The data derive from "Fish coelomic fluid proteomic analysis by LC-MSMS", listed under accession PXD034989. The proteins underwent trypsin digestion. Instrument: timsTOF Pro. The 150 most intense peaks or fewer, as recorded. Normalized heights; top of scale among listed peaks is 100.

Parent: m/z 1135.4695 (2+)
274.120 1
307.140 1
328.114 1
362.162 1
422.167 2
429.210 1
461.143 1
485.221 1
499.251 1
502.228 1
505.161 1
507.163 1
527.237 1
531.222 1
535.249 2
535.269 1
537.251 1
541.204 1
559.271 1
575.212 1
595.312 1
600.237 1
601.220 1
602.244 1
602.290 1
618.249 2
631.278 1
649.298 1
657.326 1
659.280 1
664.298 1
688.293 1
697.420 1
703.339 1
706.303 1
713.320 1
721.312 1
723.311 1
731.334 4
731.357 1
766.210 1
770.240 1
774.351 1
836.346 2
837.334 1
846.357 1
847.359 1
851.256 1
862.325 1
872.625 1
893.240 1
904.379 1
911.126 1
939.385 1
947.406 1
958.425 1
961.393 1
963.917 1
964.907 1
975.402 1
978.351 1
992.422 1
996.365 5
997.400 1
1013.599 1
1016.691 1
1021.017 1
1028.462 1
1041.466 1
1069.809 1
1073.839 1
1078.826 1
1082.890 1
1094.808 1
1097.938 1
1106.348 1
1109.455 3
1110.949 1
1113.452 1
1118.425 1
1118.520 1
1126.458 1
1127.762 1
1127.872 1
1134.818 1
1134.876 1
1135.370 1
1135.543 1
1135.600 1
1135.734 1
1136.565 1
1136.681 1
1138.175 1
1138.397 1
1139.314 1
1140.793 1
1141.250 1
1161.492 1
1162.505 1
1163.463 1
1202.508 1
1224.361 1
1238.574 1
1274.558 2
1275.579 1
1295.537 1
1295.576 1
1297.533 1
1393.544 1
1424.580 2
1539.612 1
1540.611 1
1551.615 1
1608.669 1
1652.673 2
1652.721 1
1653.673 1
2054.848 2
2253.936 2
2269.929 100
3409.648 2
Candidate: SQEC[+57.0215]LLDEWIC[+57.0215]DGEIDC[+57.0215]K
Conf.: 99%
Competing matches: none
Error: -4.1 ppm | Bond coverage: 14 of 17 | Source protein: Low-density lipoprotein receptor-related protein 2-like isoform X2 (LOC113072713, A0A6P6MYQ4) | Location: 355-372
Peak identities: 307.14: y2 +C[+57.0215]K, 422.17: y3 +D, 535.25: y4 +I, 664.30: y5 +E, 721.31: y6 +G, 836.35: y7 +D, 996.37: y8 +C[+57.0215], 1109.46: y9 +I, 1295.54: y10 +W, 1424.58: y11 +E, 1539.61: y12 +D, 1652.67: y13 +L, 2054.85: y16 +EC[+57.0215]L, 505.16: b4, 618.25: b5 +L, 731.33: b6 +L, 846.36: b7 +D, 975.40: b8 +E, 1161.49: b9 +W, 1274.56: b10 +I, 978.35: y8-H2O, 328.11: b3-NH3, 600.24: b5-H2O, 601.22: b5-NH3, 713.32: b6-H2O, 703.34: a6, 947.41: a8, 1126.46: p-H2O^2, 2269.93: p, 429.21: EWI internal, 502.23: C[+57.0215]LLD internal, 531.22: QEC[+57.0215]L internal, 847.36: b7 iso1, 1162.51: b9 iso1, 1540.61: y12 iso1, 1653.67: y13 iso1